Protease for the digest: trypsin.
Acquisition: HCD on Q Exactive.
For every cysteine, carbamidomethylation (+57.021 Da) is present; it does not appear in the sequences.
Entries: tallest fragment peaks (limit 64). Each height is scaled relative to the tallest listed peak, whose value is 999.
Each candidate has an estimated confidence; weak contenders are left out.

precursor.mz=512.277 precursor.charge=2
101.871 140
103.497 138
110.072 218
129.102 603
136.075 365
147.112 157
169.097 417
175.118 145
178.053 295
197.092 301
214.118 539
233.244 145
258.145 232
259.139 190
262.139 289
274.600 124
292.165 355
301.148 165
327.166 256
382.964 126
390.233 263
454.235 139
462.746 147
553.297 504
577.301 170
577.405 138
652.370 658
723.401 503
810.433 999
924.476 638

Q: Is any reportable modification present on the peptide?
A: The answer is no.

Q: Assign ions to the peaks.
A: [(129.102, "y1-18"), (136.075, "imm(Y)"), (147.112, "y1"), (197.092, "b2-17"), (214.118, "b2"), (258.145, "int(SAV)"), (262.139, "y2"), (292.165, "int(YK)"), (301.148, "b3"), (390.233, "y3"), (462.746, "y8^2"), (553.297, "y4"), (652.370, "y5"), (723.401, "y6"), (810.433, "y7"), (924.476, "y8")]

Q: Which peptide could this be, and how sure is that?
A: {"VNSAVYKDK": "99%"}